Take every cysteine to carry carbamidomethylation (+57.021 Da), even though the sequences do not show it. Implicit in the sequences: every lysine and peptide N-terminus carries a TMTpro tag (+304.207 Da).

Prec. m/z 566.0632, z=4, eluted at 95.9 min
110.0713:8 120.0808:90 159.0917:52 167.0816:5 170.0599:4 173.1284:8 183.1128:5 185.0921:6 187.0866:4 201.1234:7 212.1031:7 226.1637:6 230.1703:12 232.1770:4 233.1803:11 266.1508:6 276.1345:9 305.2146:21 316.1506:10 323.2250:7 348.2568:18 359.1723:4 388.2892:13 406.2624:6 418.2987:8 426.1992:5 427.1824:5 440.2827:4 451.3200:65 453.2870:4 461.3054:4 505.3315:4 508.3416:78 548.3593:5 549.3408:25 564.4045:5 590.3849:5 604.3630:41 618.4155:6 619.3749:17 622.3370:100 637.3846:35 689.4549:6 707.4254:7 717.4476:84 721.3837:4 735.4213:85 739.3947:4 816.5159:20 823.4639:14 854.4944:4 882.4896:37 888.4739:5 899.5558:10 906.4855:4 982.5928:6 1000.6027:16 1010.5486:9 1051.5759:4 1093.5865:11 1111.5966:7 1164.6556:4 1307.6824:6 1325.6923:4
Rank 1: TTDIFQTVDLWEGK - confident
Mods: only the fixed ones | Molecular formula: C91[13C]14H163N19[15N]4O31 | Calculated monoisotopic mass: 2260.2236 Da | Intensity explained: 64% | Cleavages seen: 12 of 13 | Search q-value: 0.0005 | Precursor neutral mass: 2260.224 Da | Order taken from the database: T2-D3
Ion assignments: 120.08 -> imm(F), 159.09 -> imm(W), 173.13 -> TV-CO internal, 183.11 -> TV-H2O internal, 201.12 -> TV internal, 226.16 -> y1²⁺, 276.13 -> FQ internal, 305.21 -> intact tag, 316.15 -> TVD internal, 406.26 -> b1, 451.32 -> y1, 508.34 -> y2, 619.37 -> y3-H2O, 622.34 -> b3, 637.38 -> y3, 707.43 -> a4, 735.42 -> b4, 823.46 -> y4, 854.49 -> a5, 882.49 -> b5, 1010.55 -> b6, 1051.58 -> y6, 1093.59 -> b7-H2O, 1111.60 -> b7, 1307.68 -> b9-H2O, 1325.69 -> b9

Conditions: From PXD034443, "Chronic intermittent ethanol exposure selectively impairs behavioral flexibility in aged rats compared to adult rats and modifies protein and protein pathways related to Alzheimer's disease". Sample from Rattus norvegicus. Conditions of this sample: material: hippocampus; time: aged (70 weeks old at start); tmt mix: ethanol gavage and water gavage rats; fraction: 6. Proteins were subjected to digestion with trypsin. Instrument of acquisition: Q Exactive HF.